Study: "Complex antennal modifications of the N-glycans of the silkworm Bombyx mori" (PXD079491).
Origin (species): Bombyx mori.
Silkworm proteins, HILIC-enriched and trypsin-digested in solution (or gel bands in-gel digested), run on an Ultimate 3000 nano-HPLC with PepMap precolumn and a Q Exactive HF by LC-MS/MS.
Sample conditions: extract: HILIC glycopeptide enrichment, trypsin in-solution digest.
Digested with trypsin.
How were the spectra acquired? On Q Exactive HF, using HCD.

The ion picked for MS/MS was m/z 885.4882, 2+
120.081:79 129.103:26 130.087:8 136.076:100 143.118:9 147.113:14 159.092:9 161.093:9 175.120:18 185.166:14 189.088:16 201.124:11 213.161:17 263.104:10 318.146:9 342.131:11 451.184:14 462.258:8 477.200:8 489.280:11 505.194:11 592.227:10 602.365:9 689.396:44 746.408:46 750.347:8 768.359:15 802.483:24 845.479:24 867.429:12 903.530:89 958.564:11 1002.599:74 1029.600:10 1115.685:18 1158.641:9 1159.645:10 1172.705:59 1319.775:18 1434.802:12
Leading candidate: STFDFGLVTLSINSLR (99%)
Mods: none
Mass error: +14.6 ppm
Cleavages seen: 12 of 15
From protein: KETTIN (Bmkettin, Q8T103)
Peaks accounted for:
120.081: imm F
161.093: a2
175.120: y1
185.166: int LV-CO
189.088: b2
201.124: int VT
213.161: int LV
263.104: int FD
318.146: b3-H2O
451.184: b4
489.280: y4
602.365: y5
689.396: y6
750.347: b7-H2O
768.359: b7
802.483: y7
867.429: b8
903.530: y8
1002.599: y9
1115.685: y10
1172.705: y11
1319.775: y12
1434.802: y13